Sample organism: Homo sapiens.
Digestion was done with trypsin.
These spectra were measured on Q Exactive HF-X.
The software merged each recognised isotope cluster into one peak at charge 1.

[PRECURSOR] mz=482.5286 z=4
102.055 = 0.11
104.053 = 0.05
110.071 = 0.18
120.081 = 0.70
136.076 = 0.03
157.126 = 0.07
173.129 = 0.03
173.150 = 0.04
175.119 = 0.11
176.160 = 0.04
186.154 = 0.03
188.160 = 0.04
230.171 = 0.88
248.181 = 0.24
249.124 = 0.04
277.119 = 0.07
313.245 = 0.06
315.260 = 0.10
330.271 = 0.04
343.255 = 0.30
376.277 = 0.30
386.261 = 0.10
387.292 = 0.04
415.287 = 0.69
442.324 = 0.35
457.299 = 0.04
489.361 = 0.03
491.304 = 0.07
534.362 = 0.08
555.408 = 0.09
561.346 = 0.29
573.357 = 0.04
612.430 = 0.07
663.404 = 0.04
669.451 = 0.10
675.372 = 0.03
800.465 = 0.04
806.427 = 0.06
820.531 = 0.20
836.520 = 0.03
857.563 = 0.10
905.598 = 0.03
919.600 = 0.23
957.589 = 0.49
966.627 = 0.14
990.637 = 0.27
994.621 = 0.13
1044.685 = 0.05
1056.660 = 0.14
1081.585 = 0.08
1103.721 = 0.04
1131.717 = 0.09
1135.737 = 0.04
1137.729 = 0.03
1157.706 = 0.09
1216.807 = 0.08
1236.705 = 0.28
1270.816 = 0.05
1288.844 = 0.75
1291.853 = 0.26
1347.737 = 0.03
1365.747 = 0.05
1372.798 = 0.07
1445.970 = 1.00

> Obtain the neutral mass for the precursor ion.
The m/z less the proton mass (1.00728), all multiplied by 4, is 1926.085 Da.

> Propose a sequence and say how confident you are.
GK(tmt)FEDMAK(tmt)ADK(tmt)
Chance of being right: 99%

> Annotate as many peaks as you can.
376.277: y1, 491.304: y2, 919.600: y4, 990.637: y5, 561.346: y6++, 1236.705: y7, 415.287: b2, 806.427: b5, 387.292: a2, 534.362: a3, 675.372: int(DMAK(tmt)), 102.055: Imm-E, 104.053: Imm-M, 120.081: Imm-F, 230.171: whole tag

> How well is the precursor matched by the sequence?
The error is 0.0 ppm, given a calculated m/z of 482.5286.

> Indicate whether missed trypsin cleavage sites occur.
2, after K2 and K8.

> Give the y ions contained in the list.
y1, y2, y4, y5, y6 and y7.

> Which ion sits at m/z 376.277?
m/z: 376.277 | Ion: y1 | Description: the last residue (K), charge 1+